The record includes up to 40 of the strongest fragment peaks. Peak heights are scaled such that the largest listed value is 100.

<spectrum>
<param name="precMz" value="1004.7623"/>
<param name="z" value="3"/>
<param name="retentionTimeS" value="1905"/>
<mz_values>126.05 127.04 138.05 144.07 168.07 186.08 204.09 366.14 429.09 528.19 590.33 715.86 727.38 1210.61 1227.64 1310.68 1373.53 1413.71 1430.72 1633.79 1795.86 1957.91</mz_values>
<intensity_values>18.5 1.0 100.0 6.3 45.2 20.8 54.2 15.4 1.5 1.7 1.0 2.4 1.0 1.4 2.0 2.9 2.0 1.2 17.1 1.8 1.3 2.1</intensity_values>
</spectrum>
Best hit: VN(+1784.63)SSLHSQISR (90%)
Chemical formula: C118H198N22O68
Calculated mass: 3011.2712 Da
Precursor error: -2.0 ppm
Cleavages seen: 2 of 10
Precursor neutral mass: 3011.265 Da
Order not shown by the fragments: V1-L5, S7-R11
Assignments: 138.05 oxonium HexNAc fragment; 204.09 oxonium HexNAc; 168.07 oxonium HexNAc-2H2O; 186.08 oxonium HexNAc-H2O; 1430.72 Y1+; 366.14 oxonium HexHexNAc; 144.07 oxonium HexNAc fragment; 715.86 Y1++; 1957.91 Y4+; 1227.64 Y0+; 1633.79 Y2+; 528.19 oxonium Hex2HexNAc; 1795.86 Y3+; 590.33 y5+; 727.38 y6+

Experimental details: Organism(s): Mus musculus. The study maps site-specific N-glycoforms across six mouse tissues (kidney, liver, pancreas, spleen, stomach, testis) to compare glycan heterogeneity between tissues. It uses an MS1-based glycopeptide detection method (Glyco-RIDGE). Glycopeptides were desialylated and some were fractionated on reversed-phase (ODS) before LC-MS. Sample details: material: stomach. Digest: trypsin. MS instrument: LTQ Orbitrap Velos.